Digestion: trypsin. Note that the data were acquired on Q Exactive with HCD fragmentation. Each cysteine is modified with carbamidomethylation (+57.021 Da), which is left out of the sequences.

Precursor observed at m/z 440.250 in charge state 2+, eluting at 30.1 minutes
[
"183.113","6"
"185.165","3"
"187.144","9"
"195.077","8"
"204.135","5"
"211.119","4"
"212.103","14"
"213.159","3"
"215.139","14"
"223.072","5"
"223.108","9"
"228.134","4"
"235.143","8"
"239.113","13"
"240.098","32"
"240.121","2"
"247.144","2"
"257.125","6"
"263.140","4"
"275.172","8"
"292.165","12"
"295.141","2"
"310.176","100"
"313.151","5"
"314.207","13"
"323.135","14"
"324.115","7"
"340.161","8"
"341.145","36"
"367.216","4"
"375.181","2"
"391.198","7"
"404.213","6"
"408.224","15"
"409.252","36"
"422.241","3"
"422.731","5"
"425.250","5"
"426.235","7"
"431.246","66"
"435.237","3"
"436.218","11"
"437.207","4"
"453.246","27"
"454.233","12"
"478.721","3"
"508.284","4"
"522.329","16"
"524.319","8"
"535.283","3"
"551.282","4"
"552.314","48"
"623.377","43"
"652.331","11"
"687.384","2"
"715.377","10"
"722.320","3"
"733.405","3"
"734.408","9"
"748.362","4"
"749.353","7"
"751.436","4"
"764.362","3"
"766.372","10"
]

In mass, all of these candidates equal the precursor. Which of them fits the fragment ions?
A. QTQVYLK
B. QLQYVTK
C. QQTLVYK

Select C (QQTLVYK). The matched b and y ions number 2 for A, 1 for B and 5 for C.

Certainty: 99%
Labelled peaks:
- 185.165: internal LV-CO
- 187.144: internal TL-CO
- 213.159: internal LV
- 215.139: internal TL
- 235.143: internal VY-CO
- 239.113: b2-H2O
- 240.098: b2-NH3
- 257.125: b2
- 263.140: internal VY
- 292.165: y2-H2O
- 310.176: y2
- 314.207: internal TLV
- 340.161: b3-H2O
- 341.145: b3-NH3
- 367.216: y6-H2O(2+)
- 431.246: prec-H2O(2+)
- 453.246: b4-H2O
- 454.233: b4-NH3
- 522.329: y4
- 552.314: b5-H2O
- 623.377: y5
- 715.377: b6-H2O
- 734.408: y6-NH3
- 751.436: y6